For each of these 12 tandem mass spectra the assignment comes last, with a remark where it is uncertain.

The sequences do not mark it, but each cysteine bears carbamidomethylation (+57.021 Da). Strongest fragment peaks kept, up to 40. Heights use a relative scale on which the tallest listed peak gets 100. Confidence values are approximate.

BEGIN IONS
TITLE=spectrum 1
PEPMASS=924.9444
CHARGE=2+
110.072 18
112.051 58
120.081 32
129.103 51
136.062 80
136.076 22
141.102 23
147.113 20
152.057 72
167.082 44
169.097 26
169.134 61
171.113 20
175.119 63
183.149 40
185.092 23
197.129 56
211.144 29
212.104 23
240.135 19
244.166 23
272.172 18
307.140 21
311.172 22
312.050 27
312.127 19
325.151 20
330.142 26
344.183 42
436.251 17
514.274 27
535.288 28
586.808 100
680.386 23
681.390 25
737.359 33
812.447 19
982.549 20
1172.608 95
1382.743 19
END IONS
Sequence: TS[Phospho]PTPLPPIQPSSYQR
Certainty: possible, 45%
Alternative assignments: TSPT[Phospho]PLPPIQPSSYQR [unlikely, 30%]; T[Phospho]SPTPLPPIQPSSYQR [unlikely, 10%]
Positional isomers that this scan does not fully resolve.
Precursor neutral mass: 1847.874 Da
Fragment annotation for the first candidate: 136.076 is Imm-Y; 175.119 is y1+; 586.808 is y10++; 737.359 is y6+; 1172.608 is y10+; 1382.743 is y12+

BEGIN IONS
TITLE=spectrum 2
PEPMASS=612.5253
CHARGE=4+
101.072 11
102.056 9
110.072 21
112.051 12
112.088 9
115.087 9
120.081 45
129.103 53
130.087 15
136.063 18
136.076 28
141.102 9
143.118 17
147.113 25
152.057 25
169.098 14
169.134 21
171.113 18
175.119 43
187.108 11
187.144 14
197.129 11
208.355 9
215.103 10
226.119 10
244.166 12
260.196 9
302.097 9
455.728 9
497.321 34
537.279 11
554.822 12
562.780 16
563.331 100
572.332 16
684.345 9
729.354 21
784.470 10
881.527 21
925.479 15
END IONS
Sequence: VDEGYISQGPNKT[Phospho]PDTSMDKGK
Certainty: possible, 40%
Alternative assignments: VDEGYISQGPNKTPDTS[Phospho]MDKGK [unlikely, 10%]; VDEGYISQGPNKTPDT[Phospho]SMDKGK [unlikely, 10%]
Positional isomers that this scan does not fully resolve.
Precursor neutral mass: 2446.072 Da
Fragment annotation for the first candidate: 101.072 is Imm-Q; 102.056 is Imm-E; 129.103 is y1-H2O+; 130.087 is y1-NH3+; 136.076 is Imm-Y; 147.113 is y1+; 187.108 is a2+; 215.103 is b2+; 729.354 is y14-H3PO4++

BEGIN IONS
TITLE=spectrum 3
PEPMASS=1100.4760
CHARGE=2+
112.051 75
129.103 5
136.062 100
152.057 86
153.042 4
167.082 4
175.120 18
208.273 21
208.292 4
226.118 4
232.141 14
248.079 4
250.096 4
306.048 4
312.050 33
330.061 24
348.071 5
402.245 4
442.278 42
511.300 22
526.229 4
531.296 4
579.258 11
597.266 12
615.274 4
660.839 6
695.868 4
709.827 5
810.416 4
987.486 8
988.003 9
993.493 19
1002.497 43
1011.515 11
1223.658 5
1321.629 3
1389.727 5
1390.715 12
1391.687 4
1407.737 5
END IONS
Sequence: AGPS[Phospho]SSGAPSPTNGGSAKS[Phospho]PLGR
Certainty: unlikely, 30%
Alternative assignments: AGPSSSGAPS[Phospho]PTNGGSAKS[Phospho]PLGR [unlikely, 25%]; AGPSSS[Phospho]GAPSPTNGGSAKS[Phospho]PLGR [unlikely, 15%]; AGPSS[Phospho]SGAPSPTNGGSAKS[Phospho]PLGR [unlikely, 15%]
Positional isomers that this scan does not fully resolve.
Precursor neutral mass: 2198.937 Da
Fragment annotation for the first candidate: 175.120 is y1+; 226.118 is b3+; 232.141 is y2+; 442.278 is y4+; 511.300 is y5-H3PO4+; 526.229 is b7-H3PO4+; 597.266 is b8-H3PO4+; 1223.658 is y13-H3PO4+; 1321.629 is y13+; 1407.737 is y15-H3PO4+

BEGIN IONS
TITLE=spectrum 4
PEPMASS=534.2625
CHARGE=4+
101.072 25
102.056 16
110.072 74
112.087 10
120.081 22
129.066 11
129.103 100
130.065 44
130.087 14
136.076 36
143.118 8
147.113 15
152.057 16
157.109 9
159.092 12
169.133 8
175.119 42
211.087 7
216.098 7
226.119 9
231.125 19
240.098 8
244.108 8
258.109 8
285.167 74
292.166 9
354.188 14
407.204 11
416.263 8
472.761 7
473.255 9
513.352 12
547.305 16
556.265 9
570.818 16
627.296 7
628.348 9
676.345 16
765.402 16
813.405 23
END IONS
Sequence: RQSWSQEQYKHEMQLR
Certainty: probable, 90%
Matched intensity: 54%
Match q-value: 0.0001
Precursor neutral mass: 2133.021 Da
Order not shown by the fragments: R1-Q2, S3-K10, Q14-L15
Fragment annotation: 101.072 is Imm-Q; 102.056 is Imm-E; 110.072 is Imm-H; 112.087 is Imm-R-NH3; 136.076 is Imm-Y; 157.109 is y1-H2O+; 159.092 is Imm-W; 175.119 is y1+; 216.098 is QS internal; 240.098 is QE-H2O internal; 258.109 is QE internal; 285.167 is b2+; 292.166 is YK internal; 354.188 is b3-H2O+; 407.204 is y6++; 416.263 is y3+; 547.305 is y4+; 627.296 is b5-H2O+; 676.345 is y5+; 813.405 is y6+

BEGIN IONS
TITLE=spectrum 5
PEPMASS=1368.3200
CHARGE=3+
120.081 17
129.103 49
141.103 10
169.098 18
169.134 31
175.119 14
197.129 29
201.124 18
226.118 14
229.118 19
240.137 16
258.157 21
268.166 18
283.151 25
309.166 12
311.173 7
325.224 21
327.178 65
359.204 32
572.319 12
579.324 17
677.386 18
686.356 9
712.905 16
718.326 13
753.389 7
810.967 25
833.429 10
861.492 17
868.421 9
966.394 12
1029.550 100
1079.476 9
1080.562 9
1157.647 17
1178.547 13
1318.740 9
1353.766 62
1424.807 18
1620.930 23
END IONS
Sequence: RTS[Phospho]PTIDDIVTQLEDEEEDDTPVAPVKPVFNNVPSR
Certainty: probable, 85%
Matched intensity: 85%
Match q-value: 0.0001
Precursor neutral mass: 4101.938 Da
Order not shown by the fragments: R1-T2, S3-D8, T11-D20, P22-V23, P25-V26, P28-V29, N32-V33, P34-S35
Fragment annotation: 120.081 is Imm-F; 141.103 is AP-CO internal; 169.098 is AP internal; 169.134 is PV-CO internal; 175.119 is y1+; 197.129 is PV internal; 201.124 is VT internal; 229.118 is ID internal; 258.157 is b2+; 268.166 is PVA internal; 311.173 is NVP internal; 325.224 is PVK internal; 327.178 is b3-H3PO4+; 359.204 is y3+; 572.319 is y5+; 579.324 is y10++; 677.386 is y12++; 686.356 is y6+; 712.905 is y13++; 718.326 is b6-H2O+; 753.389 is b7-H3PO4+; 810.967 is y15++; 833.429 is y7+; 861.492 is y16++; 868.421 is b8-H3PO4+; 966.394 is b8+; 1029.550 is y9+; 1079.476 is b9+; 1080.562 is b10-H3PO4+; 1157.647 is y10+; 1178.547 is b10+; 1353.766 is y12+; 1424.807 is y13+; 1620.930 is y15+

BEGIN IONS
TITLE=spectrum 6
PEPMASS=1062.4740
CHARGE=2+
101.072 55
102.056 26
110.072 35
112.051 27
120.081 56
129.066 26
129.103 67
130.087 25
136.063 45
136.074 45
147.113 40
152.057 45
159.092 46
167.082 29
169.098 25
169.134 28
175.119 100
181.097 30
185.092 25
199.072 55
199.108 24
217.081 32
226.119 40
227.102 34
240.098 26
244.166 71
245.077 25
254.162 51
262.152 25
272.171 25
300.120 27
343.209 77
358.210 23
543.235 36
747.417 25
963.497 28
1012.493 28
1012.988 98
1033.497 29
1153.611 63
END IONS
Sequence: DTQSSSPTS[Phospho]PSFAASHLPAR
Certainty: unlikely, 35%
Alternative assignments: DTQSSS[Phospho]PTSPSFAASHLPAR [unlikely, 5%]; DTQSS[Phospho]SPTSPSFAASHLPAR [unlikely, 5%]
Positional isomers that this scan does not fully resolve.
Precursor neutral mass: 2122.933 Da
Fragment annotation for the first candidate: 101.072 is Imm-Q; 110.072 is Imm-H; 120.081 is Imm-F; 175.119 is y1+; 199.072 is b2-H2O+; 217.081 is b2+; 343.209 is y3+; 1153.611 is y11+

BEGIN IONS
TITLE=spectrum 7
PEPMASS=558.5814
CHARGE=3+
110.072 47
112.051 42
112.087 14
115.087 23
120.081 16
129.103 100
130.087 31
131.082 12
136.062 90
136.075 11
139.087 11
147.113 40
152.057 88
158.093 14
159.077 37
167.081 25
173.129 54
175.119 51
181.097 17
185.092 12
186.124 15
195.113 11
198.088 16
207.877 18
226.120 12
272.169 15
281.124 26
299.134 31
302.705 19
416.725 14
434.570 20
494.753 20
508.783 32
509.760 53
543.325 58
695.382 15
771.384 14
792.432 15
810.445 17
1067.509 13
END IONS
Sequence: TGGT[Phospho]PSGKPS[Phospho]TPSALR
Certainty: unlikely, 35%
Alternative assignments: TGGT[Phospho]PSGKPST[Phospho]PSALR [unlikely, 30%]; TGGT[Phospho]PS[Phospho]GKPSTPSALR [unlikely, 10%]
Positional isomers that this scan does not fully resolve.
Precursor neutral mass: 1672.722 Da
Fragment annotation for the first candidate: 112.087 is Imm-R-NH3; 131.082 is a2+; 158.093 is y1-NH3+; 159.077 is b2+; 175.119 is y1+; 198.088 is b3-H2O+; 272.169 is y5++; 299.134 is b4-H3PO4+; 509.760 is y9-H2O++; 543.325 is y5+; 810.445 is y8-H3PO4+

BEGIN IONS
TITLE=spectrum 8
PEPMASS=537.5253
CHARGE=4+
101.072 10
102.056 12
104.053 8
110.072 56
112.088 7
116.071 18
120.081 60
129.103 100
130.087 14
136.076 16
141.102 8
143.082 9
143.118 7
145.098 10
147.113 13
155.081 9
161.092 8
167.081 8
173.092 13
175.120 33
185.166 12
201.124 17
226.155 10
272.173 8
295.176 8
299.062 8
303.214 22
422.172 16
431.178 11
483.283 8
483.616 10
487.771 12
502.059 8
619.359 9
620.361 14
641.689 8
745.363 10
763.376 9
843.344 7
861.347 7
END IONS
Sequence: TAS[Phospho]PKPGTTIKVDDKYFAK
Certainty: unlikely, 25%
Alternative assignments: TASPKPGTTIKVDDKY[Phospho]FAK [unlikely, 20%]; TASPKPGT[Phospho]TIKVDDKYFAK [unlikely, 5%]; TASPKPGTT[Phospho]IKVDDKYFAK [unlikely, 5%]
Positional isomers that this scan does not fully resolve.
Precursor neutral mass: 2146.072 Da
Fragment annotation for the first candidate: 120.081 is Imm-F; 129.103 is y1-H2O+; 130.087 is y1-NH3+; 136.076 is Imm-Y; 145.098 is a2+; 147.113 is y1+; 155.081 is b2-H2O+; 173.092 is b2+; 201.124 is y2-NH3+

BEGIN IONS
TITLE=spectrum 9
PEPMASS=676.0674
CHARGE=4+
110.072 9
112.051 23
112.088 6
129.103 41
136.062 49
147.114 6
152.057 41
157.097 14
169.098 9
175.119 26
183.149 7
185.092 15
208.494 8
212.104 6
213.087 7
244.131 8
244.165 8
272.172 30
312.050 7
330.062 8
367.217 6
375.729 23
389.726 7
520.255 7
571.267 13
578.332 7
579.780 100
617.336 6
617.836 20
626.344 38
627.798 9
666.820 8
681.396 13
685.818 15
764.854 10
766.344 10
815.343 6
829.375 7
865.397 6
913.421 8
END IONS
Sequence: KVIADAT[Phospho]PPAESAPDPNETEEQRR
Certainty: probable, 90%
Matched intensity: 32%
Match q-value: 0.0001
Precursor neutral mass: 2700.240 Da
Order not shown by the fragments: K1-P8, P9-A10, S12-A13, P14-D15, P16-R23
Fragment annotation: 112.088 is Imm-R-NH3; 175.119 is y1+; 389.726 is b8-H3PO4++; 571.267 is y9-NH3++; 579.780 is y9++; 681.396 is b7-H3PO4+; 685.818 is y11++; 764.854 is y13++; 829.375 is y14++; 913.421 is y16++

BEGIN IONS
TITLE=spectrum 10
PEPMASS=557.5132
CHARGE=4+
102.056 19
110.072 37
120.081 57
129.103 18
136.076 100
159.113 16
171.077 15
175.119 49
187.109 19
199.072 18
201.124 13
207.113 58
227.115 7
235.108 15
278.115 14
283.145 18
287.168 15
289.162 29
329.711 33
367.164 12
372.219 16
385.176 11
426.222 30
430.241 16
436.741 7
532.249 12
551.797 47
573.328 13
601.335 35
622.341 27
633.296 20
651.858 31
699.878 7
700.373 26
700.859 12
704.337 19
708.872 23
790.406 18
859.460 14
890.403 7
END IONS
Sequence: ESVSFYNTVSRPAS[Phospho]PVGGHR
Certainty: probable, 85%
Matched intensity: 70%
Precursor neutral mass: 2226.024 Da
Order not shown by the fragments: E1-S14, P15-V16, G17-H19
Fragment annotation: 102.056 is a1+; 110.072 is Imm-H; 120.081 is Imm-F; 136.076 is Imm-Y; 159.113 is SV-CO internal; 175.119 is y1+; 187.109 is SV internal; 199.072 is b2-H2O+; 201.124 is TV internal; 207.113 is SF-CO internal; 235.108 is SF internal; 278.115 is YN internal; 385.176 is b4-H2O+; 426.222 is y4+; 532.249 is b5-H2O+; 551.797 is y11-H3PO4++; 601.335 is y12-H3PO4++; 622.341 is y6+; 651.858 is y13-H3PO4++; 708.872 is y14-H3PO4++; 790.406 is y15-H3PO4++; 859.460 is y9-H3PO4+

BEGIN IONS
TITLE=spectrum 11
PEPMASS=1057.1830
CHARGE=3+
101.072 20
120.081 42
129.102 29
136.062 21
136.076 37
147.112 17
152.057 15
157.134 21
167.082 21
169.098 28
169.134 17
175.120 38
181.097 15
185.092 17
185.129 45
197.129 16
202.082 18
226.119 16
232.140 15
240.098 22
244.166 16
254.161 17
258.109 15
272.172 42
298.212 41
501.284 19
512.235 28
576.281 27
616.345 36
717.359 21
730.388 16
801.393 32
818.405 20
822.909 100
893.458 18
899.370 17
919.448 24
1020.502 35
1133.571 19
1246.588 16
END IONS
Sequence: AILLDT[Phospho]PPPSQSPQPPTTDLTTTSETQPR
Certainty: possible, 55%
Alternative assignments: AILLDTPPPSQS[Phospho]PQPPTTDLTTTSETQPR [unlikely, 30%]
Positional isomers that this scan does not fully resolve.
Precursor neutral mass: 3168.527 Da
Fragment annotation for the first candidate: 101.072 is Imm-Q; 157.134 is a2+; 167.082 is PS-H2O internal; 175.120 is y1+; 185.092 is PS internal; 185.129 is b2+; 226.119 is PQ internal; 254.161 is y2-H2O+; 272.172 is y2+; 298.212 is b3+; 501.284 is y4+; 512.235 is PPTTD internal; 717.359 is y6+; 818.405 is y7+; 822.909 is y15++; 919.448 is y8+; 1020.502 is y9+; 1133.571 is y10+

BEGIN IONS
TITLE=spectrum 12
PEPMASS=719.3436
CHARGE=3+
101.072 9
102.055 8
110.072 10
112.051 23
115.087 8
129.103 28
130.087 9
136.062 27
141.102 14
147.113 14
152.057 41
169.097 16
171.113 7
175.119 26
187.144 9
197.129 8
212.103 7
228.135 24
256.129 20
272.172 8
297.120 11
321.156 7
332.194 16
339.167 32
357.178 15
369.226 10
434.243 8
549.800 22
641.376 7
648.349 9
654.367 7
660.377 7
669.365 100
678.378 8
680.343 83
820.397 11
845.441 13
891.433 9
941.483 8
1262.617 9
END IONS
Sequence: S[Phospho]SVTISAAPPSHNANGGPVGGAK
Certainty: unlikely, 35%
Alternative assignments: SSVTIS[Phospho]AAPPSHNANGGPVGGAK [unlikely, 25%]; SS[Phospho]VTISAAPPSHNANGGPVGGAK [unlikely, 20%]; SSVT[Phospho]ISAAPPSHNANGGPVGGAK [unlikely, 10%]
Positional isomers that this scan does not fully resolve.
Precursor neutral mass: 2155.009 Da
Fragment annotation for the first candidate: 110.072 is Imm-H; 129.103 is y1-H2O+; 130.087 is y1-NH3+; 147.113 is y1+; 212.103 is GGP internal; 256.129 is b3-H3PO4+; 332.194 is y4+; 357.178 is b4-H3PO4+; 680.343 is y15++; 941.483 is y11+; 1262.617 is y14+

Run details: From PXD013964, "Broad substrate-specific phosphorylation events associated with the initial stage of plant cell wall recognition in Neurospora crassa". organism=Neurospora crassa. Mycelia lysed, reduced, alkylated, trypsin digested, C18 desalted; 200 µg peptides enriched for phosphopeptides by Fe3+-NTA IMAC; label-free LC-MS/MS on Q Exactive (HF) for global and phospho-proteome. The digest was prepared with trypsin.